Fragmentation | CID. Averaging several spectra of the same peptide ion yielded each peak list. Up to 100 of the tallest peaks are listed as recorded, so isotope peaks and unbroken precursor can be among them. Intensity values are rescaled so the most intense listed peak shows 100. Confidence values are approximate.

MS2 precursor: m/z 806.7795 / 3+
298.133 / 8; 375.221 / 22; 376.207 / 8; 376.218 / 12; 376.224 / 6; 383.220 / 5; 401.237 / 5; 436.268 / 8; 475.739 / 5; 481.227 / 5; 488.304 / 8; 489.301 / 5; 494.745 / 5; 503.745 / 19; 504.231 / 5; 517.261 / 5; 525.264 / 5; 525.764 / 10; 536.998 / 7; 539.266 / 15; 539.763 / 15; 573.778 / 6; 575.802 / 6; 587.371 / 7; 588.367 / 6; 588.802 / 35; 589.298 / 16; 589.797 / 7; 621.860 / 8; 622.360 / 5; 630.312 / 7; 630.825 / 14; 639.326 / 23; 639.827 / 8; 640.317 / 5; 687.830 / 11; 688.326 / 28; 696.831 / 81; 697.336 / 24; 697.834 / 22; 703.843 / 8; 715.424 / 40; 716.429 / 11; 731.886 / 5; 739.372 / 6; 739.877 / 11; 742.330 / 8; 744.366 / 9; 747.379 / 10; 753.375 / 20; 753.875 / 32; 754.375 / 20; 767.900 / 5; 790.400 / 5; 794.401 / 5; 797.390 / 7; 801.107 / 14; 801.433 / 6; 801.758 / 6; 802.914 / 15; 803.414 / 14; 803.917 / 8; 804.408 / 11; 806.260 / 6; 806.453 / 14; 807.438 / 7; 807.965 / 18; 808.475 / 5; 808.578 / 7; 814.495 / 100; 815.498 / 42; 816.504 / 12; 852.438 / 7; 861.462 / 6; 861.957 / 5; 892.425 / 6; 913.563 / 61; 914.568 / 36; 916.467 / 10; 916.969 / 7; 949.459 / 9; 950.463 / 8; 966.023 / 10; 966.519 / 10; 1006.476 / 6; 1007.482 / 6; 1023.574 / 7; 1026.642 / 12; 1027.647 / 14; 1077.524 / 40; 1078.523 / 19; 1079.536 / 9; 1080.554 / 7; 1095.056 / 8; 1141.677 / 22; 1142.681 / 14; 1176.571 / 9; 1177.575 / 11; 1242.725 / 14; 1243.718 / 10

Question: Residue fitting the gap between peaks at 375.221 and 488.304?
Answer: The interval measures 113.083 and matches leucine or isoleucine (L/I), residue mass 113.084.

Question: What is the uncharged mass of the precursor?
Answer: Take the m/z, subtract 1.00728, multiply what remains by 3, and you get 2417.317 Da.

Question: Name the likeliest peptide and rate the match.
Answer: ILAHPSAGSDGAVTDLVVQVLDLK (0.99)

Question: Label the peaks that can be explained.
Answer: 375.221: y3, 376.218: y3 iso1, 376.224: y3 iso1, 488.304: y4, 489.301: y4 iso1, 494.745: b11-H2O^2, 503.745: b11^2, 539.266: b12^2, 539.763: b12^2 iso1, 587.371: y5, 588.367: y5 iso1, 588.802: b13^2, 589.298: b13^2 iso1, 589.797: b13^2 iso2, 621.860: y11^2, 622.360: y11^2 iso1, 630.312: b14-H2O^2, 639.326: b14^2, 639.827: b14^2 iso1, 687.830: b15-H2O^2, 696.831: b15^2, 697.336: b15^2 iso1, 697.834: b15^2 iso2, 715.424: y6, 716.429: y6 iso1, 744.366: b16-H2O^2, 753.375: b16^2, 753.875: b16^2 iso1, 754.375: b16^2 iso2, 801.107: prec-NH3^3, 801.433: prec-NH3^3 iso1, 801.758: prec-NH3^3 iso2, 802.914: b17^2, 803.414: b17^2 iso1, 803.917: b17^2 iso2, 804.408: b17^2 iso3, 814.495: y7, 815.498: y7 iso1, 816.504: y7 iso2, 852.438: b18^2, 913.563: y8, 914.568: y8 iso1, 916.467: b19^2, 916.969: b19^2 iso1, 949.459: b10, 950.463: b10 iso1, 966.023: b20^2, 966.519: b20^2 iso1, 1006.476: b11, 1007.482: b11 iso1, 1026.642: y9, 1027.647: y9 iso1, 1077.524: b12, 1078.523: b12 iso1, 1079.536: b12 iso2, 1080.554: b12 iso3, 1141.677: y10, 1142.681: y10 iso1, 1176.571: b13, 1177.575: b13 iso1, 1242.725: y11, 1243.718: y11 iso1

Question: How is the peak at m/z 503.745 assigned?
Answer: mz=503.745; ion=b11^2; description=the first 11 residues (ILAHPSAGSDG), charge 2+

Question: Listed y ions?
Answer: y3, y4, y5, y6, y7, y8, y9, y10 and y11.

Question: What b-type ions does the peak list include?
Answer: b10, b11, b12, b13, b14, b15, b16, b17, b18, b19 and b20.

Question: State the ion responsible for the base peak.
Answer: For m/z 814.495, the assignment is y7: the last 7 residues (VQVLDLK), charge 1+.